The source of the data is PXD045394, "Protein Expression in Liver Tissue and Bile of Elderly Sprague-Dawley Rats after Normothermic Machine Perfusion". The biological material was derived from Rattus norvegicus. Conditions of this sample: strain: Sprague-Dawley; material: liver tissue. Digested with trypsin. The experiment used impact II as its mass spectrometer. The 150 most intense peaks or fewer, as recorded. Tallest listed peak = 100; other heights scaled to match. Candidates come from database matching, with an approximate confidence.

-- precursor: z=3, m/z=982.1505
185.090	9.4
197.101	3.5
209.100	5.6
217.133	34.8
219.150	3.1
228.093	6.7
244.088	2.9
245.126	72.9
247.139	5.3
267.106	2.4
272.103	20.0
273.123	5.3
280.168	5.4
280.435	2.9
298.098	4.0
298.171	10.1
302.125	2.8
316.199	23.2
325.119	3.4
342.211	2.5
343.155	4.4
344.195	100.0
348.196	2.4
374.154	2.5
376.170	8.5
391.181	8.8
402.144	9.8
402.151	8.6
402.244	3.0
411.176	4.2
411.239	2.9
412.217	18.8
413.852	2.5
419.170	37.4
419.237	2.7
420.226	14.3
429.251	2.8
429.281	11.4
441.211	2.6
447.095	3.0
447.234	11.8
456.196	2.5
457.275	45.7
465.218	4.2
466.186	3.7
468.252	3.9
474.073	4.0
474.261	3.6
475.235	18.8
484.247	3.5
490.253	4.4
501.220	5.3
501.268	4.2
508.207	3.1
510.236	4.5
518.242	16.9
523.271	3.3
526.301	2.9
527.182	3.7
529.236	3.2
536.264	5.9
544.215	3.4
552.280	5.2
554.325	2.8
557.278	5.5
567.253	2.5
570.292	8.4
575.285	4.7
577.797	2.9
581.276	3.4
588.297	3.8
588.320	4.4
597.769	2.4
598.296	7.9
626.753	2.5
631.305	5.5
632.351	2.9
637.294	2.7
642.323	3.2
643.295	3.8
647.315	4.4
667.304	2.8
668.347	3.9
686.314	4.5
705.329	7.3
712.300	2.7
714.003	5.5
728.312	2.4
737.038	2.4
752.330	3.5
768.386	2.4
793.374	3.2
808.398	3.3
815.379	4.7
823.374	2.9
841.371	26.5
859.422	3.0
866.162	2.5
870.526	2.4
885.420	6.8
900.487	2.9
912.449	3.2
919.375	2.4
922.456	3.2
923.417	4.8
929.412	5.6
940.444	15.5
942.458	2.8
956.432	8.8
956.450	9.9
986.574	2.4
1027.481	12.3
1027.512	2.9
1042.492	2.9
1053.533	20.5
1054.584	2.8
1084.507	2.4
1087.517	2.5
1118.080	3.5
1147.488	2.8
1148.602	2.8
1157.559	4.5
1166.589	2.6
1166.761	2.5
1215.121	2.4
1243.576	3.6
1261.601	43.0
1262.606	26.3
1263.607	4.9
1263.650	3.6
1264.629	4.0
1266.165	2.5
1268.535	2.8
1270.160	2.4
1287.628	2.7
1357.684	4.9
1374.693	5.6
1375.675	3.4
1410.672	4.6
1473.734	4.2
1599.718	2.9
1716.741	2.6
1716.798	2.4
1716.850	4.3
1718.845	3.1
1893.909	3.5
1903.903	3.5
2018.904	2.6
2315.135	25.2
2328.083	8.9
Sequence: [+43.0058]-MPFVIPSINWGGEVIPHAAAQEHSWK 85%
Modifications: carbamylation on the N-terminus
Monoisotopic mass: 2943.4490 Da
Intensity explained: 38%
Backbone bonds with an ion: 14 of 25
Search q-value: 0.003
Interpreted peaks: y3+ +SWK at 420.226; y4+ +H at 557.278; y5+ +E at 686.314; y7+ +AQ at 885.420; y8+ +A at 956.450; y9+ +A at 1027.481; y11+ +PH at 1261.601; y11++ at 631.305; y12+ +I at 1374.693; y13+ +V at 1473.734; y16+ +GGE at 1716.850; y21++ at 1157.559; y23++ +VI at 1263.650; b2+ +[+43.0058]-MP at 272.103; b3+ +F at 419.170; b4+ +V at 518.242; y11-H2O+ at 1243.576; y12-NH3+ at 1357.684; y14-NH3++ at 793.374; a3+ at 391.181; int. PFV at 344.195; int. HSW at 411.176; int. PSIN at 412.217; int. IPHA at 419.237; int. PFVI at 457.275; int. PSINW at 598.296; y11+ iso1 at 1262.606; y11+ iso2 at 1263.607